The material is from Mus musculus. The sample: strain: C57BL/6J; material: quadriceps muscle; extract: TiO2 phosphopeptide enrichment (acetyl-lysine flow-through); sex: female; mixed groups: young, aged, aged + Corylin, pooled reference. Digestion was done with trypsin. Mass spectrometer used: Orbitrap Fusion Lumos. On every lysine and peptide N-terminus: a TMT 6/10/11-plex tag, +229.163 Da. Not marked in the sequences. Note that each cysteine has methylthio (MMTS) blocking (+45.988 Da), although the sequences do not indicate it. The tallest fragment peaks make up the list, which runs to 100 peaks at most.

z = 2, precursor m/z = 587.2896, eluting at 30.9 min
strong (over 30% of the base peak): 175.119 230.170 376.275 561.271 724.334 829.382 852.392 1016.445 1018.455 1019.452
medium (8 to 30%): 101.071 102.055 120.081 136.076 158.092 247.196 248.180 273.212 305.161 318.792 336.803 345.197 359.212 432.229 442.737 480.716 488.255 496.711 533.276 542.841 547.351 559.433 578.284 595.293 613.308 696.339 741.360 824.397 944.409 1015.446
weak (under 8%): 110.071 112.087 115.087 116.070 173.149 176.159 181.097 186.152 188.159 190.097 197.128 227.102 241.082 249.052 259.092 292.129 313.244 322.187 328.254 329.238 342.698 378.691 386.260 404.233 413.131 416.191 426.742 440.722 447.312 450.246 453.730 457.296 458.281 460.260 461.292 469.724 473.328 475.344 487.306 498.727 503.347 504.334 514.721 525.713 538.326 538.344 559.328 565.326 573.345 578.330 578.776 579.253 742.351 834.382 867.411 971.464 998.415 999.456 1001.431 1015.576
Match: DSEYQFR
Confidence in the match: very high
Modifications: only the fixed ones
Formula: C49[13C]4H77N12[15N]O17
Calculated monoisotopic mass: 1172.5665 Da
Error: -1.6 ppm
Share of listed intensity explained: 48%
Source protein: Titin (Ttn, A2ASS6)
Protein positions: 29513-29519
Taxon: Mus musculus
Precursor neutral mass: 1172.565 Da
Stretches of unproven order: none
Peak labels: {"y1+": 175.119, "y2+": 322.187, "y3+": 450.246, "y4+": 613.308, "y5+": 742.351, "y6+": 829.382, "b1+": 345.197, "b2+": 432.229, "b3+": 561.271, "b4+": 724.334, "b5+": 852.392, "b6+": 999.456, "y1-NH3+": 158.092, "y2-NH3+": 305.161, "b5-H2O+": 834.382, "a2+": 404.233, "a3+": 533.276, "a4+": 696.339, "a5+": 824.397, "a6+": 971.464, "precursor-H2O++": 578.284, "precursor-NH3++": 578.776, "immonium Q": 101.071, "immonium E": 102.055, "immonium R-NH3": 112.087, "immonium F": 120.081, "immonium Y": 136.076, "whole tag": 230.170}